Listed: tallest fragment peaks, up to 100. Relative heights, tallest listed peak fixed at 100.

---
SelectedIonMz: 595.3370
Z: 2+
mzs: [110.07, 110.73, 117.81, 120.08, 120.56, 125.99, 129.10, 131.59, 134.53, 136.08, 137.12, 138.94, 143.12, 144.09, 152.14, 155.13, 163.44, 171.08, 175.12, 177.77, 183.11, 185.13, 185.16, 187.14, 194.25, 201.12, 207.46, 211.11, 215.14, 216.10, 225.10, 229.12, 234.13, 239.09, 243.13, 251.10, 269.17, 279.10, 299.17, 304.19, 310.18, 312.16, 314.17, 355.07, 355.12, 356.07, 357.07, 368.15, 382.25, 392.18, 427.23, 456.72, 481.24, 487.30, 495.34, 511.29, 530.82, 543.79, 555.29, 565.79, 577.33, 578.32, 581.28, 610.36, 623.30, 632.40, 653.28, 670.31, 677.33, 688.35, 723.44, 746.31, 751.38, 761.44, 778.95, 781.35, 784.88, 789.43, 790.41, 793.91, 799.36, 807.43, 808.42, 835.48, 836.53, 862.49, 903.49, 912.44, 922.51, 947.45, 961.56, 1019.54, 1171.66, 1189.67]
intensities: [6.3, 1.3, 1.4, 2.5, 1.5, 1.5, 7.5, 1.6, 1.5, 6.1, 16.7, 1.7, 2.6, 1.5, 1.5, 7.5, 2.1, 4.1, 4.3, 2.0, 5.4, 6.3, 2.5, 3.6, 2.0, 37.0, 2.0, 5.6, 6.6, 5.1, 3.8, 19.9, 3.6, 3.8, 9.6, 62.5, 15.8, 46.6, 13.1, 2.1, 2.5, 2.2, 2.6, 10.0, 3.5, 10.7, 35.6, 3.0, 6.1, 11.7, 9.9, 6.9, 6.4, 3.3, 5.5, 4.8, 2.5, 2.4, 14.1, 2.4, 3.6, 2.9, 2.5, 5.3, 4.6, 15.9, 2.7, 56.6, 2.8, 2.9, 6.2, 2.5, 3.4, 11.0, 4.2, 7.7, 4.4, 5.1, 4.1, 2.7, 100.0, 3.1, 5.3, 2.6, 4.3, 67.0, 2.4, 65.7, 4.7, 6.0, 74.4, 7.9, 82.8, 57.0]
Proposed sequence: EVVTEHLINK[Label:13C(6)15N(2)]
Chance of being right: 99%
Next best: n/a
Mods: a heavy SILAC label on K10 | Mass error: +0.1 ppm | Explained intensity: 33% | Bonds covered: 9 of 9 | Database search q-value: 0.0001 | Protein: Cullin-3 (CUL3, Q13618) | Observed mass: 1188.659 Da | Order taken from the database: none
Fragment ions: 155.13 is y1, 269.17 is y2, 382.25 is y3, 495.34 is y4, 632.40 is y5, 761.44 is y6, 862.49 is y7, 961.56 is y8, 530.82 is y9²⁺, 229.12 is b2, 808.42 is b7, 137.12 is y1-H2O, 211.11 is b2-H2O, 310.18 is b3-H2O, 677.33 is b6-H2O, 790.41 is b7-H2O, 903.49 is b8-H2O, 201.12 is a2, 1189.67 is p, 368.15 is TEH internal, 110.07 is imm. H

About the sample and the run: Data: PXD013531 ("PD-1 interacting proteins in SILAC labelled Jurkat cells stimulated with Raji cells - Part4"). The biological material was derived from Homo sapiens. Sample conditions: strain: Jurkat T cells with heavy-labelled Raji B cells; material: PD-1-OST affinity-purified complexes from cell lysate; extract: Strep-Tactin affinity purification. The protease used was trypsin. The measurements were made on Orbitrap Fusion Lumos. These are deconvoluted peaks, so an ion of higher charge, the precursor included, can appear at its 1+ m/z.